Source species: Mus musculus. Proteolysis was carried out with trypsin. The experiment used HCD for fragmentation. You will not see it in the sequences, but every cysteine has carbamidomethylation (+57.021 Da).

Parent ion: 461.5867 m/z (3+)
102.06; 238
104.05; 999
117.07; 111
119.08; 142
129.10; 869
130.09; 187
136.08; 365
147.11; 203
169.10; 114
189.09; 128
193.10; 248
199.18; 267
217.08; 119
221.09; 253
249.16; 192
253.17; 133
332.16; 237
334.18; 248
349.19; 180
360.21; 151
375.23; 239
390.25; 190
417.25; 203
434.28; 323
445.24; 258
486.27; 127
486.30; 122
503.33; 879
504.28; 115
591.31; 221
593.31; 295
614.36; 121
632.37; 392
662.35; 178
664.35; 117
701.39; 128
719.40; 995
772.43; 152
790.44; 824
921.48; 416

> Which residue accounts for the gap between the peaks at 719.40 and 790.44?
Observed difference: 71.04. Matching residue: alanine (A). Residue mass: 71.04.

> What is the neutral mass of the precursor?
Neutral mass: 1381.738 Da; formula: (m/z − 1.00728) × 3.

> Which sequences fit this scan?
KGYIMASELRSK (99%)

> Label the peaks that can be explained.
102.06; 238 [imm. E]
104.05; 999 [imm. M]
117.07; 111 [n/a]
119.08; 142 [n/a]
129.10; 869 [y1-H2O]
130.09; 187 [y1-NH3]
136.08; 365 [imm. Y]
147.11; 203 [y1]
169.10; 114 [b2-NH3]
189.09; 128 [internal-SE-CO]
193.10; 248 [internal-GY-CO]
199.18; 267 [n/a]
217.08; 119 [internal-SE]
221.09; 253 [internal-GY]
249.16; 192 [n/a]
253.17; 133 [n/a]
332.16; 237 [b3-NH3]
334.18; 248 [internal-GYI]
349.19; 180 [b3]
360.21; 151 [y6++]
375.23; 239 [n/a]
390.25; 190 [y3]
417.25; 203 [n/a]
434.28; 323 [n/a]
445.24; 258 [b4-NH3]
486.27; 127 [internal-SELR]
486.30; 122 [y4-NH3]
503.33; 879 [y4]
504.28; 115 [n/a]
591.31; 221 [n/a]
593.31; 295 [b5]
614.36; 121 [y5-H2O]
632.37; 392 [y5]
662.35; 178 [n/a]
664.35; 117 [b6]
701.39; 128 [y6-H2O]
719.40; 995 [y6]
772.43; 152 [y7-H2O]
790.44; 824 [y7]
921.48; 416 [y8]

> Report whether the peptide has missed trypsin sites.
The missed-cleavage count is 2, with no cut after K1 and R10.